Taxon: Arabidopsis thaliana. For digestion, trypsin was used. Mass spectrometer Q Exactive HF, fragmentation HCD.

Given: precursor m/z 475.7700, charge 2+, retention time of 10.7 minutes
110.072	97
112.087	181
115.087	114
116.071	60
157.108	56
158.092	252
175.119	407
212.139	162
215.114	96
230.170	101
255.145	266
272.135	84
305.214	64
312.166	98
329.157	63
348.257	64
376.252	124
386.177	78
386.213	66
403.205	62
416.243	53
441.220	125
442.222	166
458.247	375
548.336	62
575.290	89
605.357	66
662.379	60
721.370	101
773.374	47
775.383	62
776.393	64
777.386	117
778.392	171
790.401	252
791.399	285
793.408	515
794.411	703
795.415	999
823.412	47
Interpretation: [TMTpro]-ATAGGGGR
Assignment confidence: 99%
Modifications: a TMTpro tag on the N-terminus | Molecular formula: C32[13C]7H68N12[15N]2O13 | Precursor error: -1.2 ppm | Bonds covered: 5 of 7 | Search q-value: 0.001 | Measured neutral mass: 949.525 Da | Order taken from the database: T2-A3
Matched peaks: 175.12 -> y1, 158.09 -> y1-NH3, 112.09 -> R-NH3 immonium, 376.25 -> b1, 215.11 -> y2-NH3, 575.29 -> y7, 272.14 -> y3-NH3, 386.18 -> y5-NH3, 605.36 -> b4, 348.26 -> a1, 305.21 -> cleaved tag, 329.16 -> y4-NH3, 403.21 -> y5, 548.34 -> b3, 662.38 -> b5, 157.11 -> y1-H2O